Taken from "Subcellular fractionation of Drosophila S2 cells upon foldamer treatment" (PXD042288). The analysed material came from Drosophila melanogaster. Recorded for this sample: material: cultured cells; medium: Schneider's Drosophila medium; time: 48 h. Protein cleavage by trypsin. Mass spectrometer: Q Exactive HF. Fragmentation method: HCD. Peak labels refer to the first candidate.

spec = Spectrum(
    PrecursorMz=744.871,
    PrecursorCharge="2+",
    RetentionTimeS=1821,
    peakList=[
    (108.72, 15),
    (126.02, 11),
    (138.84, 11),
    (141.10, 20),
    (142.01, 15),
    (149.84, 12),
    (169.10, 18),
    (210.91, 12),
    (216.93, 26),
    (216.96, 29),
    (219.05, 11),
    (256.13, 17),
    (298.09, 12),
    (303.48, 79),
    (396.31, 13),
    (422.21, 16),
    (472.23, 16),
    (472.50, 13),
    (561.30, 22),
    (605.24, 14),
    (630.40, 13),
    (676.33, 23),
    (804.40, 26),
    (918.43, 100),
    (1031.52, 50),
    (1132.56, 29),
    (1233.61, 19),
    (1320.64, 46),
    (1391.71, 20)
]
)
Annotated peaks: y_5 at 561.30, y_6 +D at 676.33, y_7 +Q at 804.40, y_8 +N at 918.43, y_9 +L at 1031.52, y_10 +T at 1132.56, y_11 +T at 1233.61, y_12 +S at 1320.64, b_2 +PA at 169.10, b_3 +S at 256.13, a_2 at 141.10
Ranked matches:
- PASTTLNQDEAVSR | high, 99%
Mods: none | Chemical formula: C60H101N19O25 | Share of listed intensity explained: 52% | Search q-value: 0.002 | Protein: Hsc70Cb, isoform G (Hsp110, M9MSL3) | Precursor neutral mass: 1487.727 Da | Order taken from the database: P1-A2, E10-R14